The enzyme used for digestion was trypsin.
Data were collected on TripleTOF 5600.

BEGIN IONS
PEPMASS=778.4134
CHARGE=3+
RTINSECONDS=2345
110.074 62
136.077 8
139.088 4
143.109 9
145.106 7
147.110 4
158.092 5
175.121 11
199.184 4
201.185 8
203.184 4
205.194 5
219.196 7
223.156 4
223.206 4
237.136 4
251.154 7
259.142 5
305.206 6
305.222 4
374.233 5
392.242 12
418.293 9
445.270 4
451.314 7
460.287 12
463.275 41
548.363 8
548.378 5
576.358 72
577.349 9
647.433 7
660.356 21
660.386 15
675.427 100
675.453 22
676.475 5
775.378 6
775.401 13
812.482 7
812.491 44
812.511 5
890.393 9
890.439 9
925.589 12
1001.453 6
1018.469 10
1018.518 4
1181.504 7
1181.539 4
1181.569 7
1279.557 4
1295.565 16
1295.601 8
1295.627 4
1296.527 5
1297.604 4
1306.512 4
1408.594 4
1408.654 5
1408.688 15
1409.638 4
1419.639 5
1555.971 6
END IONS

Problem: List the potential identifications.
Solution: (itraq8)-SAIVHLINYQDDAELATR (near certain, 99%)

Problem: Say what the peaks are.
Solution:
y1	175.121
y4	460.287
y6	660.356
y7	775.401
y8	890.439
y9	1018.469
y10	1181.539
y11	1295.601
y12	1408.654
b1	392.242
b2	463.275
b3	576.358
b4	675.427
b5	812.491
b6	925.589
y1-NH3	158.092
y2-NH3	259.142
y9-NH3	1001.453
b2-H2O	445.270
a3	548.378
a4	647.433
internal-VH	237.136
immonium H	110.074
immonium Y	136.077